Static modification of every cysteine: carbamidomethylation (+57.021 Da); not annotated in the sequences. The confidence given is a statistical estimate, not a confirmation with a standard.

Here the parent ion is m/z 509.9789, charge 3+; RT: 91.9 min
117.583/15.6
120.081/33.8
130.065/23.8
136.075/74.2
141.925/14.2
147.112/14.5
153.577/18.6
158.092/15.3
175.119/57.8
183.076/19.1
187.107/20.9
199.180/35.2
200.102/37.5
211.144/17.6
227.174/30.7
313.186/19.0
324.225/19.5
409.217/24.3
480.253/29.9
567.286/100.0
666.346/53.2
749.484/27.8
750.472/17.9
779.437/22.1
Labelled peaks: 175.119 y_1, 409.217 y_3, 480.253 y_4, 567.286 y_5, 666.346 y_6, 779.437 y_7, 227.174 b_2, 749.484 b_7, 158.092 y_1-NH3, 199.180 a_2, 187.107 VS internal, 200.102 AQ internal, 211.144 IP internal, 313.186 LAQ internal, 324.225 IPL internal, 136.075 imm(Y)
Proposed peptide: LLAQIPLLVSAAYR
Match confidence: firm
Mods: none
Mass error: -2.3 ppm
Bonds covered: 7 of 13
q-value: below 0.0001
Protein: Citrate synthase (prpC, A0A0K2G6L4)
Location: 140-153
Observed mass: 1526.915 Da
Order not fixed by the main ion series: A3-L7, A12-Y13

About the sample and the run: The sample was taken from Nitrospira moscoviensis. Experimental condition: run type: fraction series; strain: M-1; genome: NZ_CP011801.1; material: cells; medium: NOB mineral salts medium with nitrite; setting: membrane bioreactor, steady state; extract: soluble protein fraction, high pH reversed-phase fractionated; fraction: high pH fraction 8. Peptides were produced with trypsin as the protease. Run on Q Exactive.